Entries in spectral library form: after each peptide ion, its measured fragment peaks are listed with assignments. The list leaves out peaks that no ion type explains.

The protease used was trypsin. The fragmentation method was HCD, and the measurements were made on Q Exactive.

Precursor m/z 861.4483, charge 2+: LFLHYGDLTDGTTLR
(1211.587,100) = y11
(1048.525,91) = y10
(547.321,72) = y5
(175.119,65) = y1
(674.826,65) = y12 2+
(261.159,51) = b2
(233.165,49) = a2
(511.303,42) = b4
(251.150,37) = int LH
(120.081,37) = immonium F
(876.477,35) = y8
(301.130,32) = int HY
(483.309,30) = a4
(1349.658,30) = y12 isotope
(1348.646,27) = y12
(136.076,26) = immonium Y
(674.365,26) = b5
(646.369,24) = a5
(223.156,19) = int LH-CO
(414.214,17) = int LHY
(991.506,16) = y9
(398.220,14) = int FLH
(846.407,14) = b7
(731.871,14) = y13 2+ isotope
(288.203,13) = y2
(763.394,13) = y7
(731.366,11) = y13 2+
(187.144,8) = int LT-CO
(215.139,8) = int LT
Assignment confidence: secure

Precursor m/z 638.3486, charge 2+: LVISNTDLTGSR
(185.165,100) = a2
(213.159,73) = b2
(950.451,50) = y9
(1063.534,44) = y10
(863.419,20) = y8
(533.304,16) = y5
(749.379,16) = y7
(201.123,12) = int IS
(648.329,10) = y6
(173.128,10) = int IS-CO
(175.119,8) = y1
(420.218,8) = y4
(933.427,8) = y9-NH3
(326.244,6) = b3
(319.172,6) = y3
(932.433,5) = y9-H2O
(846.393,5) = y8-NH3
(215.138,4) = int LT
(183.112,3) = int IS-H2O
(216.098,2) = int NT
(159.076,2) = int TG
(413.276,1) = b4
(202.081,1) = int SN
(197.129,1) = int LT-H2O
(315.166,1) = int ISN
Assignment confidence: secure

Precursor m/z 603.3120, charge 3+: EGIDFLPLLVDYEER
(711.292,100) = y5
(810.360,72) = y6
(596.266,69) = y4
(923.443,47) = y7
(304.161,41) = y2
(175.118,36) = y1
(211.143,33) = int LP
(397.169,32) = b4-H2O
(183.149,30) = int LP-CO
(544.238,25) = b5-H2O
(675.334,22) = b6
(136.075,20) = immonium Y
(562.248,20) = b5
(185.164,19) = int LV-CO
(324.227,18) = int LPL
(433.203,18) = y3
(1133.582,16) = y9
(885.471,13) = b8
(263.102,13) = int DF
(657.320,12) = b6-H2O
(235.106,11) = int DF-CO
(1036.528,10) = y8
(772.385,9) = b7
(282.144,9) = b3-H2O
(647.342,8) = a6
(376.185,8) = int IDF
(415.184,7) = b4
(287.136,7) = y2-NH3
(300.153,7) = b3
(215.102,7) = int VD
(694.268,6) = y5-NH3
(158.092,6) = y1-NH3
(744.390,6) = a7
(233.164,6) = int FL-CO
(169.060,6) = b2-H2O
(261.158,5) = int FL
(538.323,5) = int PLLVD
(187.071,5) = b2
(229.117,5) = int ID
(567.295,5) = y9 2+
(187.107,5) = int VD-CO
(328.186,5) = int LVD
(143.117,4) = int GI-CO
(213.159,4) = int LV
(857.469,4) = a8
(171.112,4) = int GI
(201.123,4) = int ID-CO
(534.253,4) = a5
Assignment confidence: probable